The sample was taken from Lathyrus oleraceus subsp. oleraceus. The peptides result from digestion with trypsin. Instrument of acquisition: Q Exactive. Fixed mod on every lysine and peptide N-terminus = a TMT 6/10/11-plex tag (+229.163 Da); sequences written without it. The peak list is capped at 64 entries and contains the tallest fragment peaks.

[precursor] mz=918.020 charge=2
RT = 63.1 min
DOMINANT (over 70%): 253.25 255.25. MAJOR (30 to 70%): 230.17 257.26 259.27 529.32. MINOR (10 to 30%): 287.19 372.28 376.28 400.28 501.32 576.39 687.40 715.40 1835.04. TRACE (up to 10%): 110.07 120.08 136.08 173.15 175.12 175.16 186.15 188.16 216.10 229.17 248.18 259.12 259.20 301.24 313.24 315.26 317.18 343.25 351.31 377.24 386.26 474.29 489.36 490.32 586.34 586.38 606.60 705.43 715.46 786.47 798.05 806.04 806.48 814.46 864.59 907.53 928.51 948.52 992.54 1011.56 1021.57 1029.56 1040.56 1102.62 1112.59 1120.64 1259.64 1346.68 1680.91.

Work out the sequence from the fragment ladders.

Taking the precursor at m/z 918.020 with its charge of 2+, we get a neutral mass of 1834.025 Da.

y ions in order from the C-terminus, measured from water plus a proton (19.018):
y1 376.28: +357.26 = K(+229.16)
y2 489.36: +113.08 = L/I
y3 576.39: +87.03 = S
y4 705.43: +129.04 = E
y5 806.48: +101.05 = T
y6 907.53: +101.05 = T
y7 1021.57: +114.04 = N
y8 1120.64: +99.07 = V
Last y ion to whole peptide (MH+): 714.39 = residues left unassigned

For the b series, read from the N-terminus and start from a proton (1.007):
b1 287.19: +286.18 = G with the terminal +229.16
b2 400.28: +113.09 = L/I
b3 529.32: +129.04 = E
b4 715.40: +186.08 = W
b5 814.46: +99.06 = V
b6 928.51: +114.05 = N
b7 1029.56: +101.05 = T
b9 1259.64: +230.08 = a mass that would fit E + T
b10 1346.68: +87.04 = S
From the end of the b ladder to the whole peptide (MH+, less water): 470.34 = a mass that would fit K(+229.16) + L/I

The peptide GLEWVNTTESLK is the match, with a theoretical mass of 1834.024 Da. Note that the steps do not separate L from I.

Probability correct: 99%
Fragment matches:
  230.17 cleaved tag
  259.20 a1
  287.19 b1
  372.28 a2
  376.28 y1
  400.28 b2
  489.36 y2
  501.32 a3
  529.32 b3
  576.39 y3
  687.40 a4
  705.43 y4
  715.40 b4
  786.47 a5
  806.48 y5
  814.46 b5
  907.53 y6
  928.51 b6
  1021.57 y7
  1029.56 b7
  1102.62 y8-H2O
  1112.59 b8-H2O
  1120.64 y8
  1259.64 b9
  1346.68 b10
  1835.04 parent